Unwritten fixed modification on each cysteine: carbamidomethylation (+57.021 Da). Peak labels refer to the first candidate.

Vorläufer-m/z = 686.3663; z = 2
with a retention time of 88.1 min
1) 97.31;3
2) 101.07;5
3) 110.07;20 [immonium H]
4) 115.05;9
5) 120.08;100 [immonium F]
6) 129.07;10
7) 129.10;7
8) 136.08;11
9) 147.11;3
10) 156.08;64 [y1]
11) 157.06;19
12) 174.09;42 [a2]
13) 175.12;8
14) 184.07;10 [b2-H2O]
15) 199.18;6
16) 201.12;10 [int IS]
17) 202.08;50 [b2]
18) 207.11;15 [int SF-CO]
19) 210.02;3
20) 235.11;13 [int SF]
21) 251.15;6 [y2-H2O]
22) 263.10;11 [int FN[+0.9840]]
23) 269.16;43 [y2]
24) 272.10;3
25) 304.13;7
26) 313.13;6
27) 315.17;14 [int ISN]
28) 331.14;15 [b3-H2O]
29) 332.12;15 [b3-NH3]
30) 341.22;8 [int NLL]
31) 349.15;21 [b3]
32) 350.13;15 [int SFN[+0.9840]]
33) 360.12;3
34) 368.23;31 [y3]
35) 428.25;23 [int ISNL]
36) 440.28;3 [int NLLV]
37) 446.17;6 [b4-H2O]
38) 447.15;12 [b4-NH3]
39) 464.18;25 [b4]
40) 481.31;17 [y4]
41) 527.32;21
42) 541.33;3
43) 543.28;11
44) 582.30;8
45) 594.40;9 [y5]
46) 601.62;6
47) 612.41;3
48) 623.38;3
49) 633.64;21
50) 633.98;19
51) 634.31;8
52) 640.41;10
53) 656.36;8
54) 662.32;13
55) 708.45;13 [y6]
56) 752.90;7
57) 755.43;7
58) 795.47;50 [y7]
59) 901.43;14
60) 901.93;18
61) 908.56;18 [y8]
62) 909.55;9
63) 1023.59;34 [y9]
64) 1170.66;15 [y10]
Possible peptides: {"NSFN[+0.9840]ISNLLVLH": "99%"}
Elemental formula: C62H98N16O19; Share of listed intensity explained: 71%; Cleavages seen: 10 of 11; From protein: Prolargin (PRELP, P51888); Protein's organism: Homo sapiens; Residues the ladder does not order: N1-S2

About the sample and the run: The material is from Homo sapiens. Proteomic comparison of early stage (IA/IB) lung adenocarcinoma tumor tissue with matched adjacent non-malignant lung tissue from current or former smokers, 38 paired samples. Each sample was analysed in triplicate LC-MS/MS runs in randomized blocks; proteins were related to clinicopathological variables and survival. Experimental condition: material: lung tissue; clinical group: adjacent non-malignant lung tissue; method: nanoLC-MS/MS, Q Exactive Plus, data-dependent, label-free. Fragment ions were generated by HCD.